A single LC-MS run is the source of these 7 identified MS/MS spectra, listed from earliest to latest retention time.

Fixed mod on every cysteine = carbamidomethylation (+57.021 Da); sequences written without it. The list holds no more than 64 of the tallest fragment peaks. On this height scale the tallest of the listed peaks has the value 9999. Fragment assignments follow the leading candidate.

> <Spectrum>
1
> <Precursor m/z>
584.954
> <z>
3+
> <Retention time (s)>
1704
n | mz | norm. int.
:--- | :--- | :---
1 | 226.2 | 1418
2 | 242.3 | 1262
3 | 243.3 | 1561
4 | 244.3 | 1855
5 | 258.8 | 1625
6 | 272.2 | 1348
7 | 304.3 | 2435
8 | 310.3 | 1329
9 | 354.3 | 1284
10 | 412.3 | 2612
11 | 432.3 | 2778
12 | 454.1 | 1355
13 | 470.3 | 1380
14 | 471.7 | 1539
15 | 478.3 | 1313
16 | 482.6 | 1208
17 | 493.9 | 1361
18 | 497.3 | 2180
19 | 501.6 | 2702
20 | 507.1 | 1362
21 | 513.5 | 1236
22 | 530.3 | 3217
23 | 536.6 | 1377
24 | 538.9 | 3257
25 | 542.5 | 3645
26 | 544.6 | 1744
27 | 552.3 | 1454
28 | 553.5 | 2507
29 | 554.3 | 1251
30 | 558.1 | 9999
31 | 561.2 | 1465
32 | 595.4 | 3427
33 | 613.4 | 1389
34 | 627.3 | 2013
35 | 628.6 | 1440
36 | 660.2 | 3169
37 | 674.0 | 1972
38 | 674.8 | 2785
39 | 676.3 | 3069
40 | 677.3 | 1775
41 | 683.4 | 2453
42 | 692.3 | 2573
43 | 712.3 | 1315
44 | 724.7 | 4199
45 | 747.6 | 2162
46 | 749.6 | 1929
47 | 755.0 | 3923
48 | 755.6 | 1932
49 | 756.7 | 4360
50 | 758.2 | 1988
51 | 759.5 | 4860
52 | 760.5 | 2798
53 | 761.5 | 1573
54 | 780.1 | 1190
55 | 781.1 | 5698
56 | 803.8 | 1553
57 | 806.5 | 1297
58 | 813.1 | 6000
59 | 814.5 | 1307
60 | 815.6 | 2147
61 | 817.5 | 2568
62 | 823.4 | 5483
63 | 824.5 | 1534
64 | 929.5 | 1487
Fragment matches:
y2 +ER 304.3
y3 +K 432.3
y4 +E 561.2
y5 +D 676.3
y6 +M(+15.99) 823.4
y8++ +GI 497.3
y10++ +LM(+15.99) 627.3
y12++ +EE 756.7
y13++ +L 813.1
y13+++ 542.5
b2 +KL 242.3
b5 +EEL 613.4
b7 +M(+15.99)G 817.5
b3-NH3 354.3
b5-H2O 595.4
b9-H2O++ 530.3
b13-H2O++ 781.1
y5 M+1 677.3
y6 M+1 824.5
Rank 1: KLEELM(+15.99)GIM(+15.99)DEKER (almost certain)
Formula: C72H125N19O27S2; Theoretical neutral mass: 1751.8434 Da; Backbone bonds with an ion: 11 of 13; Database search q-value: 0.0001

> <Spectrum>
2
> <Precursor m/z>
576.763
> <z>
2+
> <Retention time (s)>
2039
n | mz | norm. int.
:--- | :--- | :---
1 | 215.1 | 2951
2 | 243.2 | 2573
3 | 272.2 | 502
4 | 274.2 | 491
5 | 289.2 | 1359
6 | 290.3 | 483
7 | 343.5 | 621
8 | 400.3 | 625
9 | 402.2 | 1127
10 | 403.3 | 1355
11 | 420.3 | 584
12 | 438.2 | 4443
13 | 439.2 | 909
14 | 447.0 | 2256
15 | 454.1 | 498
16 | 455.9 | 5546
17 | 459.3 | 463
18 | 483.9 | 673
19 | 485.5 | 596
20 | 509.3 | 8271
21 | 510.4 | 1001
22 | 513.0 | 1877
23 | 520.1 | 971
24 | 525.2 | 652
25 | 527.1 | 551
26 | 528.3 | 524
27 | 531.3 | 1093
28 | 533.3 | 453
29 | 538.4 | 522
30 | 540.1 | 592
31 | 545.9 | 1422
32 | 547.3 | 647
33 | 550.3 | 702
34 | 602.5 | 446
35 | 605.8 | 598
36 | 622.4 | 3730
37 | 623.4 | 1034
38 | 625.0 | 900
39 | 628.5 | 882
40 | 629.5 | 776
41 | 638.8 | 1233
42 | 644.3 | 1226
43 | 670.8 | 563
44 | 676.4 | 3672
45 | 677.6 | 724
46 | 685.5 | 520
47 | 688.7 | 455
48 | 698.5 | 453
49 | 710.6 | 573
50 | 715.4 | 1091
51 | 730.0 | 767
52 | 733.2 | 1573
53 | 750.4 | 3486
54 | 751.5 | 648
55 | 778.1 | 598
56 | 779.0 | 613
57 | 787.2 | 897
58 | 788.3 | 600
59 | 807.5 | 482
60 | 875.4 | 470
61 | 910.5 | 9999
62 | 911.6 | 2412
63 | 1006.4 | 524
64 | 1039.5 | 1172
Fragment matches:
y3 +CMK 438.2
y4 +A 509.3
y5 +L 622.4
y6 +Q 750.4
y7 +C 910.5
y7++ 455.9
y8 +E 1039.5
b2 +IE 243.2
b3 +C 403.3
b4 +Q 531.3
b5 +L 644.3
b6 +A 715.4
b7 +C 875.4
b8 +M 1006.4
a2 215.1
y3 M+1 439.2
y4 M+1 510.4
y5 M+1 623.4
y6 M+1 751.5
y7 M+1 911.6
Rank 1: IECQLACMK (almost certain)
Formula: C46H81N13O15S3; Theoretical neutral mass: 1151.5137 Da; Backbone bonds with an ion: 8 of 8; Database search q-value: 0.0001

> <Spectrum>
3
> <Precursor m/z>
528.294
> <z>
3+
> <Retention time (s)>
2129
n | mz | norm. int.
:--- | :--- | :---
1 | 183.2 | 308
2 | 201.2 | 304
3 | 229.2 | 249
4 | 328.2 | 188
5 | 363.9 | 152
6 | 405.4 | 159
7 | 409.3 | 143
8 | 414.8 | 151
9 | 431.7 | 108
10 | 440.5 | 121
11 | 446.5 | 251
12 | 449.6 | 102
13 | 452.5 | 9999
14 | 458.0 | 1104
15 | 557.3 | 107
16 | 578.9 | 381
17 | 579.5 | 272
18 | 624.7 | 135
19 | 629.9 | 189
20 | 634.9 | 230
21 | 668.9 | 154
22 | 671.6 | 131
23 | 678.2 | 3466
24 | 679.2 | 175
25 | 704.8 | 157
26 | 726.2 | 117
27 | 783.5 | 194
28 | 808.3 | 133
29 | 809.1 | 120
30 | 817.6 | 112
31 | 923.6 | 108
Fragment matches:
y9++ 458.0
y11++ +EI 578.9
y13++ +PT 678.2
y13+++ 452.5
b2 +EV 229.2
Rank 1: EVPTEIPLSSKPSAK (highly likely)
Formula: C70H119N17O24; Theoretical neutral mass: 1581.8614 Da; Backbone bonds with an ion: 3 of 14; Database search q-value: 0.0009

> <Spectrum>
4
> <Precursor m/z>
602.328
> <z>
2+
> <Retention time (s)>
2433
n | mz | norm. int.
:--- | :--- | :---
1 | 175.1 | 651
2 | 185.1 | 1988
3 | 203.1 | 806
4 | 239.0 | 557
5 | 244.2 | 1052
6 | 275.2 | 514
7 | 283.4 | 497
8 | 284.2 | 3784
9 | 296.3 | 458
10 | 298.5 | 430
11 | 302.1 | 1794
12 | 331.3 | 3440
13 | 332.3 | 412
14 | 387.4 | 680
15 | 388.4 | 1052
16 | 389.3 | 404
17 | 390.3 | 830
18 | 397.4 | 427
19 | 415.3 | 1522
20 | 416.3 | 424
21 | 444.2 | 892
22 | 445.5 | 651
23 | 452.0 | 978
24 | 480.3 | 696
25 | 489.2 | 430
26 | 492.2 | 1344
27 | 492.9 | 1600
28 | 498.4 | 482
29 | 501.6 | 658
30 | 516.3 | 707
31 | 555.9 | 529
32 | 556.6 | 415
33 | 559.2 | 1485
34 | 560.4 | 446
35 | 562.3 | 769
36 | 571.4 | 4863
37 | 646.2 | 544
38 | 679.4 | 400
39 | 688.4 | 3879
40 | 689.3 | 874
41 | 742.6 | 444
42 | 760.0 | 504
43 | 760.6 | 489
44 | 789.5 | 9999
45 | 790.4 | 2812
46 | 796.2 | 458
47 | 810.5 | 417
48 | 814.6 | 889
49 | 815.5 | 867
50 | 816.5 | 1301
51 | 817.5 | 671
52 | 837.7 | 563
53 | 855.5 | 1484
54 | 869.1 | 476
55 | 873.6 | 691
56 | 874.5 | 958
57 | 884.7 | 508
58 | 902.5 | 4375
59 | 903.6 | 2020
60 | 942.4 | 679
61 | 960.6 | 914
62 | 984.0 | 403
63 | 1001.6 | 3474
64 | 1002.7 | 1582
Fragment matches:
y2 +PK 244.2
y3 +S 331.3
y4 +I 444.2
y5 +D 559.2
y6 +E 688.4
y7 +T 789.5
y8 +L 902.5
y8++ 452.0
y9 +V 1001.6
b2 +TT 203.1
b3 +V 302.1
b4 +L 415.3
b5 +T 516.3
b8 +EDI 873.6
b9 +S 960.6
b2-H2O 185.1
b3-H2O 284.2
b4-H2O 397.4
b5-H2O 498.4
b8-H2O 855.5
b9-H2O 942.4
a2 175.1
b4 M+1 416.3
y6 M+1 689.3
y7 M+1 790.4
y8 M+1 903.6
y9 M+1 1002.7
Rank 1: TTVLTEDISPK (almost certain)
Formula: C52H90N12O20; Theoretical neutral mass: 1202.6394 Da; Backbone bonds with an ion: 8 of 10; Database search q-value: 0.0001

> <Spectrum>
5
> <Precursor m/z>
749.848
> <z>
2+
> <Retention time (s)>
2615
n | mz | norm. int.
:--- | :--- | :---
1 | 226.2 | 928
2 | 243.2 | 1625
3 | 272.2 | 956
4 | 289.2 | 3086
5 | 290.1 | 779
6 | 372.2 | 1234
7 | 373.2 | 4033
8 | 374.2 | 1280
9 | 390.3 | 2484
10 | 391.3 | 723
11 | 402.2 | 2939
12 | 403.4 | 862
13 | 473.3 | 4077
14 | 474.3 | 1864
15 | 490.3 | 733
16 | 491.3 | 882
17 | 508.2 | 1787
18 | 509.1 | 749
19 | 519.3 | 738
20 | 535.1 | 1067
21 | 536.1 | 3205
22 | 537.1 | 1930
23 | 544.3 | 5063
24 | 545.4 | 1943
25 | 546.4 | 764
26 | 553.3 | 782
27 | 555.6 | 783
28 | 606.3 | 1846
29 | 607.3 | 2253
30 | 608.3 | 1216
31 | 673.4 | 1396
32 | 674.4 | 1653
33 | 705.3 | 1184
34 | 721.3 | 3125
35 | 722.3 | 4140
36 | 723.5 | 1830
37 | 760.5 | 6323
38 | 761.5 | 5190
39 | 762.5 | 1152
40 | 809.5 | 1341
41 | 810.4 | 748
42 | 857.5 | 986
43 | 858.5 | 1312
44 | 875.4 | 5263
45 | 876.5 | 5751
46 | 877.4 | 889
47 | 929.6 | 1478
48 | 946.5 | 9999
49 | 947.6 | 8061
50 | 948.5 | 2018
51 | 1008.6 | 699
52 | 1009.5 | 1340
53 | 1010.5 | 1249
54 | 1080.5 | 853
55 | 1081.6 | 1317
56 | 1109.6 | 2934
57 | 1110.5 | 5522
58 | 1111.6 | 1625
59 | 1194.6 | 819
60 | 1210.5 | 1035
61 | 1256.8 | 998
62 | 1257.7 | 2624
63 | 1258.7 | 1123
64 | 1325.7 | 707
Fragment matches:
y2 +NR 289.2
y3 +I 402.2
y4 +A 473.3
y5 +A 544.3
y6 +E 673.4
y7 +S 760.5
y8 +D 875.4
y9 +A 946.5
y10 +Y 1109.6
y10++ 555.6
b2 +QN 243.2
b3 +F 390.3
b4 +Y 553.3
b11 1210.5
y2-NH3 272.2
y8-H2O 857.5
b2-NH3 226.2
b3-H2O 372.2
b3-NH3 373.2
b4-NH3 536.1
b5-H2O 606.3
b5-NH3 607.3
b6-H2O 721.3
b6-NH3 722.3
b9-H2O 1008.6
b10-NH3 1080.5
b3-NH3 M+1 374.2
b3 M+1 391.3
y3 M+1 403.4
y5 M+1 545.4
b6-NH3 M+1 723.5
Rank 1: QNFYADSEAAINR (almost certain)
Formula: C64H95N19O23; Theoretical neutral mass: 1497.6848 Da; Backbone bonds with an ion: 10 of 12; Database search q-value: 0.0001

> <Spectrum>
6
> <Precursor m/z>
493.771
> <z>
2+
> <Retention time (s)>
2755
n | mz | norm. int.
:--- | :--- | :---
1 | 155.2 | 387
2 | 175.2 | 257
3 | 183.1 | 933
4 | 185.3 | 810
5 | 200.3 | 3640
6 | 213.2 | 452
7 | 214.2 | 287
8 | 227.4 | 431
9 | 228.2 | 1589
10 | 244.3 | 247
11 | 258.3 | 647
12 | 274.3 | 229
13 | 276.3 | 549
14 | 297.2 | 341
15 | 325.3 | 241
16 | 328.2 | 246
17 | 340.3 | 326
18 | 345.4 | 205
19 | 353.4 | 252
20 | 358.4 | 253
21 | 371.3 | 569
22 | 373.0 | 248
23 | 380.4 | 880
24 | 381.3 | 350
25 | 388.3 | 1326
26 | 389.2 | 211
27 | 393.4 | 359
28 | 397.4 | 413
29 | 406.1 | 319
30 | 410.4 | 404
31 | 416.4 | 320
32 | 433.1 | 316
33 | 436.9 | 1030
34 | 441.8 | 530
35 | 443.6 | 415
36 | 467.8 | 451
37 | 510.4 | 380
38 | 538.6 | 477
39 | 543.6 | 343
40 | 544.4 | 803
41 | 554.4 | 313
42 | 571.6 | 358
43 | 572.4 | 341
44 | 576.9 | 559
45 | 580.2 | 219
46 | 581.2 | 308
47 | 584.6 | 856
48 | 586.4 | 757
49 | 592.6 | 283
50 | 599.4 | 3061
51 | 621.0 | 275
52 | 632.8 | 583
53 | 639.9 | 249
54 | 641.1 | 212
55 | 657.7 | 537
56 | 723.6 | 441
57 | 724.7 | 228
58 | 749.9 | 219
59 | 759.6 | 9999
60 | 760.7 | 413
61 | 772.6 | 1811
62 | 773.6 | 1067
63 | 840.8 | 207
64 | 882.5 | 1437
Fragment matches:
y2 +EK 276.3
y5 +LPI 599.4
y6 +C 759.6
y6++ 380.4
y7++ +L 436.9
b2 +NL 228.2
b3 +C 388.3
y2-H2O 258.3
a2 200.3
y6 M+1 760.7
Rank 1: NLCLPIEK (almost certain)
Formula: C43H75N11O13S; Theoretical neutral mass: 985.5267 Da; Backbone bonds with an ion: 4 of 7; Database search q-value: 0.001

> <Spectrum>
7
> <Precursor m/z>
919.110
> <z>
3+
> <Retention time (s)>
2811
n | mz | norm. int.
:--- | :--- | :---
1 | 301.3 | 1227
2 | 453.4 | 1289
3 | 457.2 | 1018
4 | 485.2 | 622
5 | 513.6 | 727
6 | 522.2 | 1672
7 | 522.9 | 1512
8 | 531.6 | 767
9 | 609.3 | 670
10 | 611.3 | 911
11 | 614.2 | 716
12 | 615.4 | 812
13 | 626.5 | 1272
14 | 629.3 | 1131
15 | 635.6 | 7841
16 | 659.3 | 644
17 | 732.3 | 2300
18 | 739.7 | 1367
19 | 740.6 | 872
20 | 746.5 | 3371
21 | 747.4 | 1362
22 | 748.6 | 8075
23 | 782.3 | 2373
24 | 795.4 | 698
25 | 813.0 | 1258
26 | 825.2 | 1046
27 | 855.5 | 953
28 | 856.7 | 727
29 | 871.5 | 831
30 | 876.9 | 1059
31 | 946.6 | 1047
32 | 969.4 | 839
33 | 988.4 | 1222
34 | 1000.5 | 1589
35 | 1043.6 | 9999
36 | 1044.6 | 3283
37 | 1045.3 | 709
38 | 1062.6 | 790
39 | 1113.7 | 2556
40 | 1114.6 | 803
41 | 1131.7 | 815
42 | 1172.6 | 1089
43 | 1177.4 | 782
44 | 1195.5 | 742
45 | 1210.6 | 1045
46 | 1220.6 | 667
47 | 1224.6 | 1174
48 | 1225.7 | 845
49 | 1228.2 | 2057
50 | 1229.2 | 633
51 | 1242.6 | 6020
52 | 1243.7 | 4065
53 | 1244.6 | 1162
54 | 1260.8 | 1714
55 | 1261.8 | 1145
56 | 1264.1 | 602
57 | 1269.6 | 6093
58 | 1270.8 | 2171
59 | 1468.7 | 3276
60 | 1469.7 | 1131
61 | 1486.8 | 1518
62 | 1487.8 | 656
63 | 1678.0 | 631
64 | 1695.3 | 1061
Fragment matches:
y3 +PGK 301.3
y5 +TE 531.6
y6 +Q 659.3
y7 +S 746.5
y9 +TV 946.6
y10 +P 1043.6
y11 +E 1172.6
y12 +P 1269.6
y12++ 635.6
y14++ +PE 748.6
y15++ +E 813.0
y19++ 1062.6
b9 1131.7
b10 +E 1260.8
b12 +PE 1486.8
b21++ 1228.2
y12-H2O++ 626.5
y14-H2O++ 739.7
b4-H2O 485.2
b5-H2O 614.2
b7-H2O 871.5
b8-H2O 1000.5
b10-H2O 1242.6
y7 M+1 747.4
y10 M+1 1044.6
b10-H2O M+1 1243.7
b10 M+1 1261.8
y12 M+1 1270.8
b12 M+1 1487.8
Rank 1: EPYIEKEELEPEPEPTVSQTEPGK (highly likely)
Formula: C121H187N27O46; Theoretical neutral mass: 2754.3124 Da; Backbone bonds with an ion: 11 of 23; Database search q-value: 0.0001

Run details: The sample analysed here came from Sus scrofa domesticus. The sample: strain: Pietrain; material: epididymal spermatozoa; health: mature fertile; fraction: gel band 14; extract: SDS extraction, SDS-PAGE in-gel tryptic digest. The digestion used trypsin. These are CID spectra acquired on LTQ Orbitrap Velos. Fragment m/z values are accurate only to about 0.5.